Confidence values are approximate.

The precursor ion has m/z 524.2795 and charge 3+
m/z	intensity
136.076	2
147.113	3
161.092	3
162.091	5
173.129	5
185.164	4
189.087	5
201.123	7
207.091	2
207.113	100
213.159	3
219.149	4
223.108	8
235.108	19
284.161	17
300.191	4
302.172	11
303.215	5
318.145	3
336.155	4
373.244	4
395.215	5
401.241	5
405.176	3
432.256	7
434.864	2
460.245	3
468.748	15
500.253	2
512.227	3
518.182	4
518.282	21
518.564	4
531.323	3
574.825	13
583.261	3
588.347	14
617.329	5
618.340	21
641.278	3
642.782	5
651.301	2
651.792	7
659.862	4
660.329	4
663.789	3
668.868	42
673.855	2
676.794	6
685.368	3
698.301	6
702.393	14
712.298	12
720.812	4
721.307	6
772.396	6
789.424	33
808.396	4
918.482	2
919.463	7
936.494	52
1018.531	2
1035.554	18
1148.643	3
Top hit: SFTSLVFSNGVERK, probability 0.99
Modified residues: none
Intensity explained: 82%
Protein: Titin (Ttn, A2ASS6)
Residues: 32870-32883
Protein's organism: Mus musculus
Measured neutral mass: 1569.817 Da
Labelled peaks: 207.11: a2; 936.49: y8; 668.87: y12++; 789.42: y7; 618.34: y11++; 518.28: y9++; 235.11: b2; 1035.55: y9; 284.16: internal TSL-H2O; 468.75: y8++; 702.39: y6; 588.35: y5; 574.83: y10++; 302.17: internal TSL; 919.46: y8-NH3; 201.12: internal SL; 432.26: y3; 772.40: y7-NH3; 401.24: internal TSLV; 173.13: internal SL-CO; 617.33: b6-H2O; 395.22: y7++; 189.09: internal TS; 303.22: y2; 300.19: internal SLV; 185.16: internal LV-CO; 659.86: y12-H2O++; 336.16: b3; 685.37: y6-NH3; 531.32: y4; 1148.64: y10; 147.11: y1; 318.15: b3-H2O; 405.18: b4-H2O; 213.16: internal LV; 161.09: internal TS-CO; 918.48: y8-H2O; 1018.53: y9-NH3

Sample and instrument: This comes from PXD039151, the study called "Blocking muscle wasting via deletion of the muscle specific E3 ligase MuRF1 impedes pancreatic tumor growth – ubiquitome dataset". Sample origin: Mus musculus. Sample conditions: material: tibialis anterior muscle (pooled); extract: diGly (K-ε-GG) ubiquitin remnant peptide enrichment. Protein cleavage by trypsin. MS instrument: Orbitrap Fusion Lumos | fragmentation: HCD.